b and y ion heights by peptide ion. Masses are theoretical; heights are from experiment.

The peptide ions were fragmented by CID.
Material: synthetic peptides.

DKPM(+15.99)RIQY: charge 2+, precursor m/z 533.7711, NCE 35
182.081 7 y1
244.129 9 b2
310.140 4 y2
363.684 1 y5^2
379.205 1 b6^2
412.210 66 y6^2
423.224 1 y3
443.234 42 b7^2
476.258 47 y7^2
488.217 2 b4
579.325 3 y4
644.318 3 b5
726.360 3 y5
757.403 9 b6
823.413 100 y6
885.461 12 b7

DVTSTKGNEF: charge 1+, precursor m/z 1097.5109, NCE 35
316.150 2 b3
403.182 2 b4
466.193 1 y4
504.230 7 b5
594.288 42 y5
632.325 8 b6
689.346 24 b7
695.336 27 y6
782.368 39 y7
803.389 45 b8
883.416 58 y8
932.432 100 b9
982.484 52 y9

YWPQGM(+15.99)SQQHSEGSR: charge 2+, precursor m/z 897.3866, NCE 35
350.150 2 b2
447.203 1 b3
448.215 1 y4
535.247 5 y5
610.260 3 y11^2
672.306 6 y6
673.783 3 b11^2
722.815 100 y13^2
766.815 3 b13^2
800.365 2 y7
815.855 3 y14^2
866.350 5 b7
1015.455 3 y9
1162.491 1 y10
1219.512 5 y11
1259.526 3 b10
1347.571 2 y12
1444.623 5 y13
1475.601 1 b12

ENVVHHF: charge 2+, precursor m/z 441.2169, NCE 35
166.086 40 y1
244.093 33 b2
270.140 4 y4^2
290.148 6 b5^2
303.145 45 y2
319.674 13 y5^2
343.161 37 b3
358.677 49 b6^2
376.696 26 y6^2
539.273 100 y4
579.289 42 b5
638.341 52 y5
716.347 20 b6
752.384 4 y6

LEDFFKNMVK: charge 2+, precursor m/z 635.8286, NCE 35
243.134 23 b2
246.181 6 y2
358.161 23 b3
377.222 18 y3
383.718 2 y6^2
457.252 5 y7^2
491.265 1 y4
505.229 10 b4
513.242 2 b8^2
514.765 21 y8^2
562.776 2 b9^2
579.287 26 y9^2
619.360 39 y5
652.298 8 b5
766.428 45 y6
894.436 16 b7
913.496 29 y7
1025.476 10 b8
1028.523 100 y8
1124.544 36 b9
1157.566 4 y9